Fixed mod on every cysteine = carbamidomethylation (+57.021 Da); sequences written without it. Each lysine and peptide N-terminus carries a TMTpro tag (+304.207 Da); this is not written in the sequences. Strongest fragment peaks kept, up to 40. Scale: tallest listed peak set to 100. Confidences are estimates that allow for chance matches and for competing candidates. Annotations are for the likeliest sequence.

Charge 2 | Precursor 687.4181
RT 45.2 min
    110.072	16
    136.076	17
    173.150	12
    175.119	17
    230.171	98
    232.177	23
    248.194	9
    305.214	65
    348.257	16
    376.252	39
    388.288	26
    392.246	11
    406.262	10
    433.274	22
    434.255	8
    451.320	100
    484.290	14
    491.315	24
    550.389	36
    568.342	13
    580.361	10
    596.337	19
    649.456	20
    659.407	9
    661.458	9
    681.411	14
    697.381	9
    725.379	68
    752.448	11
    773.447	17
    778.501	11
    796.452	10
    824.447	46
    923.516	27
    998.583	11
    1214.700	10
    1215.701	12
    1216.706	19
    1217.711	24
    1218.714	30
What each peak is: 451.32 is y1 +K; 550.39 is y2 +V; 649.46 is y3 +V; 778.50 is y4 +E; 998.58 is y6 +GY; 376.25 is b1 +A; 433.27 is b2 +G; 596.34 is b3 +Y; 725.38 is b4 +E; 824.45 is b5 +V; 923.52 is b6 +V; 348.26 is a1; 568.34 is a3; 697.38 is a4; 796.45 is a5; 136.08 is Y immonium; 305.21 is cleaved tag
Matches:
* AGYEVVK (0.99)
Modified residues: only the fixed ones | Chemical formula: C51[13C]14H106N10[15N]4O17 | Matched intensity: 55% | Bonds covered: 6 of 6 | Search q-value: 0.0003 | Order taken from the database: none

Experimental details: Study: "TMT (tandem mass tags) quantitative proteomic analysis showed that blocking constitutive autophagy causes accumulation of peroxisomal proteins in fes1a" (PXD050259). Species: Arabidopsis thaliana. Sample details: material: seedlings; medium: MS solid medium. Peptides were generated by digestion with trypsin. Spectra were recorded on Q Exactive HF using HCD fragmentation.